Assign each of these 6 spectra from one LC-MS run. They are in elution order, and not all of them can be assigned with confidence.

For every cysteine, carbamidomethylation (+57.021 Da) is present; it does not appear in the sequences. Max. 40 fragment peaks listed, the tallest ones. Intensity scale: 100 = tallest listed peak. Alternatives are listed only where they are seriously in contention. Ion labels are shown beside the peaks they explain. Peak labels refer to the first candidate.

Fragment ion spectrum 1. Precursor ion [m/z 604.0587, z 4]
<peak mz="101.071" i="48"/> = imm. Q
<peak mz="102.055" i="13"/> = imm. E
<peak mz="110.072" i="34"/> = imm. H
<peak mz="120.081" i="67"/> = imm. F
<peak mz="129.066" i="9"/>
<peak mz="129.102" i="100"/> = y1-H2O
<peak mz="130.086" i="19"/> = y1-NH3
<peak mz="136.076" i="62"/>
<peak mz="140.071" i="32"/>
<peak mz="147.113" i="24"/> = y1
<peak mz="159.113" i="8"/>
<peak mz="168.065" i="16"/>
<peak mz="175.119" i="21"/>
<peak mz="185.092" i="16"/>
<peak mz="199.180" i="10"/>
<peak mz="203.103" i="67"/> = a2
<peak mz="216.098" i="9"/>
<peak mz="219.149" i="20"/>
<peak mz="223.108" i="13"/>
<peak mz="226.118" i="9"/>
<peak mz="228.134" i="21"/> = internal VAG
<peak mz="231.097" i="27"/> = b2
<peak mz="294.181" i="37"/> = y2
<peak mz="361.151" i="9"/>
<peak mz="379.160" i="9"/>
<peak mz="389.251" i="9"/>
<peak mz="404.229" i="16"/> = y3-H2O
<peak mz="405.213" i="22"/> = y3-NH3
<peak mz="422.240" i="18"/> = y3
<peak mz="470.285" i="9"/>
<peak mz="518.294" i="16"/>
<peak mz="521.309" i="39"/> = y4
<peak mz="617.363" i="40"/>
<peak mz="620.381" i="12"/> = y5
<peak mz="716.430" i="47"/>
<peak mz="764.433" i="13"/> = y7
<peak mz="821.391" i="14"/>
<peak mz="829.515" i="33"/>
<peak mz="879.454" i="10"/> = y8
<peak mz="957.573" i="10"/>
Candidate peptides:
- TENNDHINLKVAGQDGSVVQFK | 50%
- TENNN(deam)HINLKVAGQDGSVVQFK | 10%
- TENN(deam)NHINLKVAGQDGSVVQFK | 10%
- TEN(deam)NNHINLKVAGQDGSVVQFK | 5%

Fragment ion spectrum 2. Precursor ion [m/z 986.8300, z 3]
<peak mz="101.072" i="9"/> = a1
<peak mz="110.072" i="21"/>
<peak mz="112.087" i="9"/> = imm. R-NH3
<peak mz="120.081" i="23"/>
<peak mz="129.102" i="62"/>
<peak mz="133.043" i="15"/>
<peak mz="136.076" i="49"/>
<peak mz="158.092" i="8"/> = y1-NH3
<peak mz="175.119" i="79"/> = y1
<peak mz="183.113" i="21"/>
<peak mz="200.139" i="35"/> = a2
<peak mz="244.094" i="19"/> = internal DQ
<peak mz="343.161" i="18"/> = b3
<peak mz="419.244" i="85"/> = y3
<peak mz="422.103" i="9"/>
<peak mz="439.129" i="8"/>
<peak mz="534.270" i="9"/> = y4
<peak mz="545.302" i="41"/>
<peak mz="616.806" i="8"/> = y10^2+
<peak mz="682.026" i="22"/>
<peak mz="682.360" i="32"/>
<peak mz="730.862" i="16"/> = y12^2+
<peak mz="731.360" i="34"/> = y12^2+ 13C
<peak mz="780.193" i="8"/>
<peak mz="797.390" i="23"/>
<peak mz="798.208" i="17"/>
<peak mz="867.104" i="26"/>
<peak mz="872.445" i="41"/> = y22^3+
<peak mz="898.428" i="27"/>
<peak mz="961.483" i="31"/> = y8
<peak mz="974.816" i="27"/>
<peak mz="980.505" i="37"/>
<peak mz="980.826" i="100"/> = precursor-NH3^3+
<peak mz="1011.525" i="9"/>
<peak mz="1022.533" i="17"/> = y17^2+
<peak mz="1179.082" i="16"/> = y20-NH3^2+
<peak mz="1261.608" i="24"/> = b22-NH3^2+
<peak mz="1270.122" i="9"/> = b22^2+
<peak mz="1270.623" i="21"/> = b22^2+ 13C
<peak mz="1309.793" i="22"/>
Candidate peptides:
- QVDQLTNDKARVEVERDNLAEDIMR as its M+1 isotope | 90%
Modified residues: none; Intensity explained: 54%

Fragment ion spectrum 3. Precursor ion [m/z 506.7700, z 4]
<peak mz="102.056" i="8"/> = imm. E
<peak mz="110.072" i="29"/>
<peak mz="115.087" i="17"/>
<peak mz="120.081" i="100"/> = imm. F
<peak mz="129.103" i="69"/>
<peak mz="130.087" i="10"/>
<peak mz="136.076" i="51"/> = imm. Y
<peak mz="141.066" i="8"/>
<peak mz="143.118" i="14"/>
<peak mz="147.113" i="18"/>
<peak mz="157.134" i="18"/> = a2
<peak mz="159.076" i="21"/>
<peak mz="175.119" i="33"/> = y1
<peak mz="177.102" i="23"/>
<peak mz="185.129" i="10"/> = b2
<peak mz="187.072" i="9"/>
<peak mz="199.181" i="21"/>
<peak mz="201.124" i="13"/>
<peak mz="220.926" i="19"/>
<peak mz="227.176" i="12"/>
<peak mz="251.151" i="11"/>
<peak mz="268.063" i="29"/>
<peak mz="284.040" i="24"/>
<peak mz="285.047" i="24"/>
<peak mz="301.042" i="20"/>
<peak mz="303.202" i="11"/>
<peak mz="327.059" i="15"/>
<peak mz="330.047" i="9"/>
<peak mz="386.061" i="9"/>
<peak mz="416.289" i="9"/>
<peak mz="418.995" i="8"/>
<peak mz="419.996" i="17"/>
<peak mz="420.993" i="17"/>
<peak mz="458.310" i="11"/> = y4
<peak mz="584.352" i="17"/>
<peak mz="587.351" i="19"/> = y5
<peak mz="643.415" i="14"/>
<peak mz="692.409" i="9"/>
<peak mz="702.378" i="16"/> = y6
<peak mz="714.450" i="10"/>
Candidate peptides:
- LAADDFRLKYEN(deam)EVALR | 70%
- LAADDFRLKYENEVALR as its M+1 isotope | 20%

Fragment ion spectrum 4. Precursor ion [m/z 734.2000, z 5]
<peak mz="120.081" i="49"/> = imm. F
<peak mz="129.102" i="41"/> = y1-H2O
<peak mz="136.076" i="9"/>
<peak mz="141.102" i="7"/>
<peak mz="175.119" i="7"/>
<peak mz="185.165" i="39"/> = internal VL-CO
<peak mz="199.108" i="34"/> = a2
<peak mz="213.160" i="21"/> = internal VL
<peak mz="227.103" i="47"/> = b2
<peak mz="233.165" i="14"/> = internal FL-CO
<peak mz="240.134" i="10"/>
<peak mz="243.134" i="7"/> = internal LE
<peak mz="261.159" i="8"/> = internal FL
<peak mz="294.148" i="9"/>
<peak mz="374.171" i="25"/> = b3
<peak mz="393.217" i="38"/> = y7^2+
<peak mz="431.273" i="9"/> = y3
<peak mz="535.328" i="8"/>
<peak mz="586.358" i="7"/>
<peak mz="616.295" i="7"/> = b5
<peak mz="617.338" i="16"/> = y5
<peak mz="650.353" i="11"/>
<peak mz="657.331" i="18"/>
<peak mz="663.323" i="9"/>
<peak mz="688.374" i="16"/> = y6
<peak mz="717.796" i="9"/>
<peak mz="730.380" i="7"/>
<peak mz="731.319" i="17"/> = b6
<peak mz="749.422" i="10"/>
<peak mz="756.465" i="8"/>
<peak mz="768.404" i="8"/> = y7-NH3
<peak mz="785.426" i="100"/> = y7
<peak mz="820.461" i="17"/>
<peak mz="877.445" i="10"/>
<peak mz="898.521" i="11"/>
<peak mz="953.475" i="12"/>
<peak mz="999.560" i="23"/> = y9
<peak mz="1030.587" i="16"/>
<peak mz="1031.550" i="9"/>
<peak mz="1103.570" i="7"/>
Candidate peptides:
- PEFLEDPSVLTKDKLKSELVANNVTLPAGEQRK as its M+1 isotope | 55%
- PEFLEDPSVLTKDKLKSELVAN(deam)NVTLPAGEQRK | 15%
- PEFLEDPSVLTKDKLKSELVANN(deam)VTLPAGEQRK | 15%

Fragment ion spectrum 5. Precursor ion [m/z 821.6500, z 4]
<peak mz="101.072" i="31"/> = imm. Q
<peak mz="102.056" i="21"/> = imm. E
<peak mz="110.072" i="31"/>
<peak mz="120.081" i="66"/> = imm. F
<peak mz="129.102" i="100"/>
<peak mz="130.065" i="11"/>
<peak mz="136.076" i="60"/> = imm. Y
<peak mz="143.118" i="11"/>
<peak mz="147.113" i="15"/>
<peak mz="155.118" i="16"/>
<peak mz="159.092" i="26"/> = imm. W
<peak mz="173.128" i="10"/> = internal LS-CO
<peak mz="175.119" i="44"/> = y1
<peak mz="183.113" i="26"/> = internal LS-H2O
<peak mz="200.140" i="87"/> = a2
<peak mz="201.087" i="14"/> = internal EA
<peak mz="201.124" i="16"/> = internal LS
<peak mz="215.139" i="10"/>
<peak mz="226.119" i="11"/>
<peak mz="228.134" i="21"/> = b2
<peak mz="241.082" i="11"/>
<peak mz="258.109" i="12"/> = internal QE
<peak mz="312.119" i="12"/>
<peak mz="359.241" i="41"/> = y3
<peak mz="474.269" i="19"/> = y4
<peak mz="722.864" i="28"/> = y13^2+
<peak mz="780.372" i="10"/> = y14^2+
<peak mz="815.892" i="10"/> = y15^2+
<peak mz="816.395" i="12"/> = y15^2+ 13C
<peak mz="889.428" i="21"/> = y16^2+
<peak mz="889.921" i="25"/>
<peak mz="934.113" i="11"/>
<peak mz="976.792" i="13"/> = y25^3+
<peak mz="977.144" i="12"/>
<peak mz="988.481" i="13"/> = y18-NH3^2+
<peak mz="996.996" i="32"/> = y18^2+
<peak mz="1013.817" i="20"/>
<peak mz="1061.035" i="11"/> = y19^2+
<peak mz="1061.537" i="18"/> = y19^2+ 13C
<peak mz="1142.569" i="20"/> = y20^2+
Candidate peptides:
- NLQEAEEWYKSKFADLSEAANRNN(deam)DALR | 40%
- NLQEAEEWYKSKFADLSEAAN(deam)RNNDALR | 25%
- NLQEAEEWYKSKFADLSEAANRN(deam)NDALR | 20%

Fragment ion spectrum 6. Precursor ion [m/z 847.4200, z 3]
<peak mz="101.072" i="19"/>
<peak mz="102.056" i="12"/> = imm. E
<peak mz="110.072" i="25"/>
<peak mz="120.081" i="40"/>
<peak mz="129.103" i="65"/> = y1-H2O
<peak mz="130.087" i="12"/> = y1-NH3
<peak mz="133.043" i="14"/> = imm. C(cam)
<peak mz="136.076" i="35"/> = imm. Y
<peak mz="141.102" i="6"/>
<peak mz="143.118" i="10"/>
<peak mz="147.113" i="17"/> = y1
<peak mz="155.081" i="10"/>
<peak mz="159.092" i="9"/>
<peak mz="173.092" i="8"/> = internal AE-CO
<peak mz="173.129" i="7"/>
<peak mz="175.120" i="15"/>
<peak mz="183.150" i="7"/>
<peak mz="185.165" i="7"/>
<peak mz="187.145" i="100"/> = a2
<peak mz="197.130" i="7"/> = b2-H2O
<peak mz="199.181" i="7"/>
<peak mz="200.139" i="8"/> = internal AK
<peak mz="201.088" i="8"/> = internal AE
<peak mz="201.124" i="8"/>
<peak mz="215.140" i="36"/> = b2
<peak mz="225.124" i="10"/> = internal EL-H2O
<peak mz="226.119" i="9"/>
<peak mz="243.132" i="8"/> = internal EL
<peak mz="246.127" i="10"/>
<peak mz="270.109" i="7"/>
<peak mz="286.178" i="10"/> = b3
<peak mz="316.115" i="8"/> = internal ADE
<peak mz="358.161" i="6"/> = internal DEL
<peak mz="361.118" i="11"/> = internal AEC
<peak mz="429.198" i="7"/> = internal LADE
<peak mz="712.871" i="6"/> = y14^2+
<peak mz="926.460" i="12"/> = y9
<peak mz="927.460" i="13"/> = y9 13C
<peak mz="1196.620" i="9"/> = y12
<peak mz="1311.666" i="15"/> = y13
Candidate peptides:
- TIAECLADELIN(deam)AAKGSSNSYAIK | 80%
- TIAECLADELINAAKGSSN(deam)SYAIK | 5%

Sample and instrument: The sample derives from Homo sapiens. Conditions of this sample: material: peripheral blood mononuclear cells; treatment: inflammatory stimulation plus dexamethasone; extract: nuclear proteins; method: Q Exactive LC-MS/MS. Cleavage enzyme: trypsin. Ions fragmented via HCD.